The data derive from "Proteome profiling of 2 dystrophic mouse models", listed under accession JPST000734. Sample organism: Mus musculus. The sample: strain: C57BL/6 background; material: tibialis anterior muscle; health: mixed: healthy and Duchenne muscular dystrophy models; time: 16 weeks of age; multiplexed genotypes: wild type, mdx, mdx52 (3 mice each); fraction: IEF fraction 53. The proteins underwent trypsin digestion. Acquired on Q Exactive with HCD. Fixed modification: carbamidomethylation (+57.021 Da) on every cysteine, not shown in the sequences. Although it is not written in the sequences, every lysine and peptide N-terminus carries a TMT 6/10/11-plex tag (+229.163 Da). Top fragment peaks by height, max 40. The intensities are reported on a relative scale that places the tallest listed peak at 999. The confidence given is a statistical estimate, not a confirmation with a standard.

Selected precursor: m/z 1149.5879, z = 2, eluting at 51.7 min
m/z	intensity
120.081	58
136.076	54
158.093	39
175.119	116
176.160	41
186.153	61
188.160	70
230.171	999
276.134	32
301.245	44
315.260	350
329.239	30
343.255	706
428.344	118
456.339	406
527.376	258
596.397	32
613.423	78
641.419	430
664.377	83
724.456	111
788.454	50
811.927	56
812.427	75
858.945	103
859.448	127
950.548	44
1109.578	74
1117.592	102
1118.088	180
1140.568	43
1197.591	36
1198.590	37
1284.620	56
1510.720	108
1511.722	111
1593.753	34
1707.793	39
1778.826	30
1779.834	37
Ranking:
1. LIANM[+15.9949]PESGPSYEFQLTR (confidence 99%)
Formula: C99[13C]4H161N24[15N]O32S | Precursor mass error: +2.1 ppm | Bonds covered: 10 of 17 | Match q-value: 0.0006 | Source protein: ERO1-like protein alpha (Ero1a, Q8R180) | Species: Mus musculus | Observed mass: 2297.161 Da
Peak labels: 120.08: immonium F; 136.08: immonium Y; 158.09: y1-NH3; 175.12: y1; 230.17: intact tag; 276.13: int(FQ); 315.26: a1; 343.26: b1; 428.34: a2; 456.34: b2; 527.38: b3; 613.42: a4; 641.42: b4; 664.38: y5; 724.46: b5-CH4SO; 788.45: b5; 950.55: b7-CH4SO; 1117.59: precursor-CH4SO^2; 1118.09: precursor-CH4SO^2+i; 1140.57: y9; 1197.59: y10; 1198.59: y10+i; 1284.62: y11; 1510.72: y13; 1511.72: y13+i; 1593.75: y14-CH4SO; 1707.79: y15-CH4SO; 1778.83: y16-CH4SO; 1779.83: y16-CH4SO+i